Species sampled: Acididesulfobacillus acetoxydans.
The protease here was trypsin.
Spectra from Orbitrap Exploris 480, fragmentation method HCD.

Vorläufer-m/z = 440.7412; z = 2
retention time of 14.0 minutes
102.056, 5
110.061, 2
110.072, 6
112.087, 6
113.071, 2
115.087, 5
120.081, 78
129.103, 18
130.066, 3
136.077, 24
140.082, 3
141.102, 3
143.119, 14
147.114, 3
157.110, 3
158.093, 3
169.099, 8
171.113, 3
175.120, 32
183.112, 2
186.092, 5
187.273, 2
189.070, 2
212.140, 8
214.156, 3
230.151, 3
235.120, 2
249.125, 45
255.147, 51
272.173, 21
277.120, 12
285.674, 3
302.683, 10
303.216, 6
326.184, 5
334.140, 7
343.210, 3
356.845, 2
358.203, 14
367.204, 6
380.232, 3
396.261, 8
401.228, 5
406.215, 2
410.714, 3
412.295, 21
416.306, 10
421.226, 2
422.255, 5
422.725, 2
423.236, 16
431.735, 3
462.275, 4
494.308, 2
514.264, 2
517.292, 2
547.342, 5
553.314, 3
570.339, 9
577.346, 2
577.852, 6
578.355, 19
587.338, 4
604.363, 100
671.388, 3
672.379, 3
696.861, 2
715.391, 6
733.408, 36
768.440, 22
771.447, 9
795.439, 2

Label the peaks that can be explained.
175.120	y1
303.216	y2
547.342	y4
604.363	y5
302.683	y5²⁺
733.408	y6
367.204	y6²⁺
277.120	b2
334.140	b3
157.110	y1-H2O
158.093	y1-NH3
587.338	y5-NH3
715.391	y6-H2O
358.203	y6-H2O²⁺
249.125	a2
431.735	parent-H2O²⁺
189.070	internal GM
102.056	immonium E
112.087	immonium R-NH3
120.081	immonium F

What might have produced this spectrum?
* FEGMIKR (almost certain, 99%)

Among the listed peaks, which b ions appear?
b2 and b3.

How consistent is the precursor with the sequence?
Calculated m/z 440.7391 implies an error of +4.8 ppm.